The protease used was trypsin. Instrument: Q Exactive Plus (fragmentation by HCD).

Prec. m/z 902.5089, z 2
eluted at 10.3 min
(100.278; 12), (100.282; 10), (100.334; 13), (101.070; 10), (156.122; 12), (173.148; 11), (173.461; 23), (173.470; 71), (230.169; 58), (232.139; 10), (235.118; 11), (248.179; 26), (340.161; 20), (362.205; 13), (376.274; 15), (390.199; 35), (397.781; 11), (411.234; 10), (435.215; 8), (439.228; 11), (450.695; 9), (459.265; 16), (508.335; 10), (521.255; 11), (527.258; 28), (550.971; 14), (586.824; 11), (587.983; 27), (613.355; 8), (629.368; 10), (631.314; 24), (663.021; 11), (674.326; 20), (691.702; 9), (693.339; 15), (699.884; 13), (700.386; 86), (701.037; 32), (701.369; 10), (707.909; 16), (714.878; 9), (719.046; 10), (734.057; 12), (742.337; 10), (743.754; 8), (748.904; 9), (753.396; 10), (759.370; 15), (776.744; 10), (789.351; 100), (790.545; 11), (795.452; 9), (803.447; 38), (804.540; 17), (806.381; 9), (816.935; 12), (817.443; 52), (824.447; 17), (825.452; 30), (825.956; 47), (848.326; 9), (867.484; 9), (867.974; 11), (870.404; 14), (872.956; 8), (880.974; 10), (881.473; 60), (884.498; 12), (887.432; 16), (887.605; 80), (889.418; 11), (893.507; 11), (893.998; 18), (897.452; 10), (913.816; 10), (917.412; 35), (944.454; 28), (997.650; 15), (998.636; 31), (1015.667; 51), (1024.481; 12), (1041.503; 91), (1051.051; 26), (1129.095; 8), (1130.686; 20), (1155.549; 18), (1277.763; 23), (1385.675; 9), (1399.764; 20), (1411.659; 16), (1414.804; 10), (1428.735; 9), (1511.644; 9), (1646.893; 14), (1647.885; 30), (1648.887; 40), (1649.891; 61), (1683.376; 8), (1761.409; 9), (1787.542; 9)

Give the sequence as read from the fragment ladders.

Charge 2+ and m/z 902.5089 put the neutral mass of the precursor at 1803.003 Da.

In the y series, reading runs from the C-terminus and begins at water plus a proton (19.018):
y1 376.274: +357.256 = K(+229.16)
y3 790.545: +414.271 = possibly G + K(+229.16)
y4 887.605: +97.060 = P
y5 1015.667: +128.062 = Q
y6 1130.686: +115.019 = D
y7 1277.763: +147.077 = F
y8 1414.804: +137.041 = H
Final y -> MH+: 389.21 = C(+57.02) with the terminal +229.16

Here is the b series, read from the N-terminus and starting from a proton (1.007):
b1 390.199: +389.192 = C(+57.02) with the terminal +229.16
b2 527.258: +137.059 = H
b3 674.326: +147.068 = F
b4 789.351: +115.025 = D
b5 917.412: +128.061 = Q
b 1428.735: +511.323 = a gap that this step does not resolve
From the last b ion to the whole peptide (MH+, less water): 357.26 = K(+229.16)

Result: (+229.16)-C(+57.02)HFDQP[gap 414.271]K(+229.16), incomplete where a mass is shown.

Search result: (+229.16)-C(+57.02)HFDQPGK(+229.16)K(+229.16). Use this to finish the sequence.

414.271 = GK(+229.16) (calculated 414.279)
Total: 1803.007 Da calculated, 1803.003 Da from the precursor.

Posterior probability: 0.99
Assigned peaks: {"101.070": "immonium Q", "230.169": "cleaved tag", "362.205": "a1", "376.274": "y1", "390.199": "b1", "450.695": "b5-NH3^2", "508.335": "y5^2", "527.258": "b2", "674.326": "b3", "707.909": "y8^2", "714.878": "b8^2", "789.351": "b4", "790.545": "y3", "887.605": "y4", "889.418": "a5", "893.507": "precursor-H2O^2", "893.998": "precursor-NH3^2", "917.412": "b5", "998.636": "y5-NH3", "1015.667": "y5", "1130.686": "y6", "1277.763": "y7", "1414.804": "y8", "1428.735": "b8"}